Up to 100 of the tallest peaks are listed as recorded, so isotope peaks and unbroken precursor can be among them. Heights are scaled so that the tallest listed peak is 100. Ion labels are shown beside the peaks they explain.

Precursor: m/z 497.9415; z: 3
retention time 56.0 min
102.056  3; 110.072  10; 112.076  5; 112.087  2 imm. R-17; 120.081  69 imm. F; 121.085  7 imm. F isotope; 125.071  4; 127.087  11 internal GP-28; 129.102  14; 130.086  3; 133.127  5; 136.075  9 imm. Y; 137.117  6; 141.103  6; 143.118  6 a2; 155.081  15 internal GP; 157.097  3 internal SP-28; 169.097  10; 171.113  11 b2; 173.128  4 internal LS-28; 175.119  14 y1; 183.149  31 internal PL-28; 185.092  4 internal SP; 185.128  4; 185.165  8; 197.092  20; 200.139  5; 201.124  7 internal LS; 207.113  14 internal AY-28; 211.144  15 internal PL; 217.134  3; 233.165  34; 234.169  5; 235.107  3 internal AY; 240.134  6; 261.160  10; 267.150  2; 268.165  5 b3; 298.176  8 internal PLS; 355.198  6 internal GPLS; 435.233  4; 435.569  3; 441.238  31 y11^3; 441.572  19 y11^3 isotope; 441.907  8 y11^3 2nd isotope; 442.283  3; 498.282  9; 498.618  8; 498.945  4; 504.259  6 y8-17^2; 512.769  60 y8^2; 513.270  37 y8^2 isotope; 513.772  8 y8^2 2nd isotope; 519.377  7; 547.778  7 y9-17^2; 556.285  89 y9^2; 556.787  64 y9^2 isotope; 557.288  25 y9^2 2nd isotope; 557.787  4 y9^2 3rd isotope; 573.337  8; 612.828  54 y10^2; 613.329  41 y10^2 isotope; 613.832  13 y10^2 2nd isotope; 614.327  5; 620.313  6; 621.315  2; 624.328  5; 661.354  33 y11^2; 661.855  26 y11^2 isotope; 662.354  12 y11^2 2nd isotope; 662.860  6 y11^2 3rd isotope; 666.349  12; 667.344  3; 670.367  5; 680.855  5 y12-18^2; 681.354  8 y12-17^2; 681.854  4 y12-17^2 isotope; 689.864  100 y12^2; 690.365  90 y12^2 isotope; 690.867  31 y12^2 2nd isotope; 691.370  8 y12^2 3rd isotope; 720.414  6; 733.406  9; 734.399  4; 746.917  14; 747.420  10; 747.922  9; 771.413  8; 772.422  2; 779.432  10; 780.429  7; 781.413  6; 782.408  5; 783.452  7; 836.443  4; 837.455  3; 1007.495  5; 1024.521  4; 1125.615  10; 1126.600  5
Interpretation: IGPLSPFTNAYRR
Confidence: 99%
Molecular formula: C68H106N20O18 | Error: +2.2 ppm | Backbone bonds with an ion: 6 of 12 | Species: Homo sapiens

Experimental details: The sample derives from Homo sapiens. Sample details: extract: whole proteome; method: triplex SILAC (light/medium/heavy), basic reversed-phase fractionation, Q Exactive; silac mix: light DMSO, medium lenalidomide 1 uM, heavy lenalidomide 10 uM; fraction: 02. The sample was digested using trypsin. Frag. method: HCD.